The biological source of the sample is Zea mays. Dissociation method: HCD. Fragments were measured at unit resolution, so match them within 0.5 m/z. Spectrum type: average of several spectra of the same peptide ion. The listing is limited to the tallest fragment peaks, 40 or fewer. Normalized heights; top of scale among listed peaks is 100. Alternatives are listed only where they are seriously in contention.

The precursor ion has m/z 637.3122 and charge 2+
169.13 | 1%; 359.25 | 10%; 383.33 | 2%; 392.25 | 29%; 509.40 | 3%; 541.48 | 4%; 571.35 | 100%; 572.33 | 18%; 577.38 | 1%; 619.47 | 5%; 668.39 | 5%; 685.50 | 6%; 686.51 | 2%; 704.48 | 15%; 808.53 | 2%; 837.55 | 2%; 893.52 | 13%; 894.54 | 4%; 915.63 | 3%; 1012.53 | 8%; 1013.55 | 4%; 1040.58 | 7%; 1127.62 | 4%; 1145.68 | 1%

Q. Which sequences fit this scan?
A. {"SDRPDPPAGFSK": 0.99}

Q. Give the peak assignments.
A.
y5 509.40
y9 915.63
b3 359.25
b5 571.35
b6 668.39
b9 893.52
b10 1040.58
b11 1127.62
y7-H2O 685.50
a10 1012.53
b5 iso1 572.33
b9 iso1 894.54